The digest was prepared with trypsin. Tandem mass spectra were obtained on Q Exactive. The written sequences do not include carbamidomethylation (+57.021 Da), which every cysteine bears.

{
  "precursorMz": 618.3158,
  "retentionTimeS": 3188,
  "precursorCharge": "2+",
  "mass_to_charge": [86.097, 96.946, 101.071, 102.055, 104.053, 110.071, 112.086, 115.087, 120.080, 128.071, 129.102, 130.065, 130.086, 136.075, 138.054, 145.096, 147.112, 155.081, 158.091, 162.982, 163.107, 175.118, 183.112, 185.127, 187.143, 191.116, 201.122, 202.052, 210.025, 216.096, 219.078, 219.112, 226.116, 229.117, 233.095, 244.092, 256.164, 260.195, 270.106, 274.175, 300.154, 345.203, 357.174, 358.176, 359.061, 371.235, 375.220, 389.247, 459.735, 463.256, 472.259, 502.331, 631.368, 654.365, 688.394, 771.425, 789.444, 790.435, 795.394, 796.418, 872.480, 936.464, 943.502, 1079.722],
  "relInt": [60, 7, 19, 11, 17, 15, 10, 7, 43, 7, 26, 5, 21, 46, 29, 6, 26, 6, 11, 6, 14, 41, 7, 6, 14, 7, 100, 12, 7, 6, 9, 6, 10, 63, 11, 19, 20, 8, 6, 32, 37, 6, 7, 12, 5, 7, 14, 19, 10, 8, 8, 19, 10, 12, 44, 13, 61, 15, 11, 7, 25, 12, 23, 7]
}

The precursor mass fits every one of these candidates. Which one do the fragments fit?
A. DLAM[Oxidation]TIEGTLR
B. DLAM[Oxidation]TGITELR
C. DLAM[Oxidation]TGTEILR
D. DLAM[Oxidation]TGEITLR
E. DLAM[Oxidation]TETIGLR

Result: D, DLAM[Oxidation]TGEITLR. Looking at matched b and y ions, we get 7 for A, 7 for B, 7 for C, 9 for D and 6 for E.

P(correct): 99%
Peak identities: {"imm L/I": 86.097, "imm E": 102.055, "imm M": 104.053, "imm R-NH3": 112.086, "y1-NH3": 158.091, "y1": 175.118, "LA internal": 185.127, "a2": 201.122, "AM[Oxidation] internal": 219.078, "b2": 229.117, "b3": 300.154, "y3-H2O": 371.235, "y3": 389.247, "y8-H2O++": 459.735, "y4": 502.331, "y5": 631.368, "y6": 688.394, "y7-H2O": 771.425, "y7": 789.444, "y8-CH4SO": 872.480, "y8": 936.464}